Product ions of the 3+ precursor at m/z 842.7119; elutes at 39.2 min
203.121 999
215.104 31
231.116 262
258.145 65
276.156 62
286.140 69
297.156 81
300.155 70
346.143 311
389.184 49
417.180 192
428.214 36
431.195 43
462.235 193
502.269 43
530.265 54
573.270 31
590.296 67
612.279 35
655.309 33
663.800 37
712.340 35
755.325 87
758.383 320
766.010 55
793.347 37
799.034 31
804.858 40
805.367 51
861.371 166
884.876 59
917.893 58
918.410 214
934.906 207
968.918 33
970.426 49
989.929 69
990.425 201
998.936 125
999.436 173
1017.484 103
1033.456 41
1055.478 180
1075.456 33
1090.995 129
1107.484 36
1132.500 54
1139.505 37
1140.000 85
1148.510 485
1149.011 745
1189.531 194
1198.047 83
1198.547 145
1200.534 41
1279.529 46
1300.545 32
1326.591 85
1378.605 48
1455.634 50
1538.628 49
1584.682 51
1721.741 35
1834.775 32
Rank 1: MVDALQFHEEHGDVC(cam)PAQWEK (secure)
PTMs: carbamidomethylation on C15
Calculated mass: 2525.1104 Da
Backbone bonds with an ion: 18 of 20
Source protein: Thioredoxin peroxidase (GPY51_09470, A0A6L9JIT7)
Protein positions: 157-177
Organism: Photorhabdus laumondii
Observed mass: 2525.114 Da
Interpreted peaks: 203.121 a2, 215.104 int. VD, 231.116 b2, 258.145 y2-18, 276.156 y2, 286.140 int. VDA, 297.156 int. PAQ, 300.155 int. DAL, 346.143 b3, 389.184 a4, 417.180 b4, 428.214 int. DALQ, 462.235 y3, 502.269 a5, 530.265 b5, 573.270 y4-17, 590.296 y4, 612.279 int. PAQWE, 663.800 y11(2+), 755.325 b13(2+), 758.383 y6, 766.010 y19(3+), 799.034 y20(3+), 804.858 b14(2+), 805.367 b14(2+) 13C, 861.371 y14(2+), 884.876 b15(2+), 918.410 y7, 934.906 y15(2+), 968.918 b17(2+), 989.929 y16-18(2+), 990.425 y16-17(2+), 998.936 y16(2+), 999.436 y16(2+) 13C, 1017.484 y8, 1055.478 y17(2+), 1090.995 y18(2+), 1132.500 y9, 1139.505 y19-18(2+), 1140.000 y19-17(2+), 1148.510 y19(2+), 1149.011 y19(2+) 13C, 1189.531 y10, 1198.047 y20(2+), 1198.547 y20(2+) 13C, 1200.534 b10, 1326.591 y11, 1455.634 y12, 1584.682 y13, 1721.741 y14

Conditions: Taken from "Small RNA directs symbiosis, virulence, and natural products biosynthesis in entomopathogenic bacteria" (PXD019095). The origin of the sample is Photorhabdus laumondii. Cleavage enzyme: trypsin. Note that the instrument was Q Exactive.